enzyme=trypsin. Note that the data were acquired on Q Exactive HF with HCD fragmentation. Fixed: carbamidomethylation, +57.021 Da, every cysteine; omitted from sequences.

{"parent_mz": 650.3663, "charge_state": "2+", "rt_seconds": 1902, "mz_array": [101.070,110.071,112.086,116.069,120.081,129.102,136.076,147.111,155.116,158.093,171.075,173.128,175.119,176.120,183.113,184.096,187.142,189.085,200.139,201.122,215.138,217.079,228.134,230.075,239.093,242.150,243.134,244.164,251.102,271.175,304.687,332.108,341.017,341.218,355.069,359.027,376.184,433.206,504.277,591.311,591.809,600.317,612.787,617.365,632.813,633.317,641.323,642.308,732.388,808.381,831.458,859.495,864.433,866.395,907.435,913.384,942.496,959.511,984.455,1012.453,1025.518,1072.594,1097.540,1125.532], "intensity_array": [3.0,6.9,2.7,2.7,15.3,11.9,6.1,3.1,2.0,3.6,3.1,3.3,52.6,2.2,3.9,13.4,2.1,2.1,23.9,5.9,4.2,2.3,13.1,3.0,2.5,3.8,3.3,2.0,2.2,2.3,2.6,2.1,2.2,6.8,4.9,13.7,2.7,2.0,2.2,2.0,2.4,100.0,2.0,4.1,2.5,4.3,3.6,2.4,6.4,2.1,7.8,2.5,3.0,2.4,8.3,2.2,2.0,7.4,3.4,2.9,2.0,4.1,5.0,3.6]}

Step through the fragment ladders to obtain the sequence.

The precursor's neutral mass is 1298.718 Da, given m/z 650.3663 and charge 2+.

We read the y series from the C-terminus, starting from water plus a proton (19.018):
y1 175.119: +156.101 = R
y? 504.277: +329.158 = a gap that this step does not resolve
y? 617.365: +113.088 = L/I
y? 732.388: +115.023 = D
y? 831.458: +99.070 = V
y? 959.511: +128.053 = Q
y? 1072.594: +113.083 = L/I
How far from the last y ion to MH+? 227.13 = a gap consistent with A + R, or L/I + N, or Q + V

In the b series, reading runs from the N-terminus and begins at a proton (1.007):
b2 228.134: +227.127 = a gap consistent with A + R, or L/I + N, or Q + V
b3 341.218: +113.084 = L/I

Reading, N- to C-terminus: {227.127}LQVDL{329.158}R (unresolved stretches are given as masses). Mass does not tell L from I, so L stands for either.

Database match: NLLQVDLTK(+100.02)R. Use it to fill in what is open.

Gap 227.127 -> NL (227.127)
Gap 329.158 -> TK(+100.02) (329.159)
The peptide's calculated mass is 1298.719 Da.

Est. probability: 0.99
Peak labels:
y1	175.12
y3	504.28
y4	617.37
y5	732.39
y6	831.46
y7	959.51
y8	1072.59
b2	228.13
b3	341.22
y1-NH3	158.09
y7-NH3	942.50
a2	200.14
imm(Q)	101.07
imm(R-NH3)	112.09
y1 13C	176.12